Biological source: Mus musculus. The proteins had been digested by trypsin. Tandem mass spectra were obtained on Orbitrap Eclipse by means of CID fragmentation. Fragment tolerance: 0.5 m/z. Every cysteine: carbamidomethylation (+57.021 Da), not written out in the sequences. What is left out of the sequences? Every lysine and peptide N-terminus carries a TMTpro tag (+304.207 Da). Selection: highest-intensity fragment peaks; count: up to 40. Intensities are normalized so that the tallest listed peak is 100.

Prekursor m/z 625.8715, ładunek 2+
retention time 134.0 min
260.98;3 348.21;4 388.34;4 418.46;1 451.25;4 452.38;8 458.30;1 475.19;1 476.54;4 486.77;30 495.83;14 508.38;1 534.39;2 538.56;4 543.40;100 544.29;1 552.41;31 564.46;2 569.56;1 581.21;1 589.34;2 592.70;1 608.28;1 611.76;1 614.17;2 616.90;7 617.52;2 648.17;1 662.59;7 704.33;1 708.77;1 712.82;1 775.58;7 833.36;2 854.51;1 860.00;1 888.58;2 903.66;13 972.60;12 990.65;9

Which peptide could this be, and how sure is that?
LLMLQSLE
How sure: secure

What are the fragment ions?
260.98: y2
348.21: y3
589.34: y5
616.90: p-18^2
662.59: b3
775.58: b4
903.66: b5
972.60: b6-18
990.65: b6

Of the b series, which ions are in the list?
b3, b4, b5 and b6.

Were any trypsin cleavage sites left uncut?
No site was missed.

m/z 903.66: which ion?
The peak at m/z 903.66 is b5: the first 5 residues (LLMLQ), charge 1+.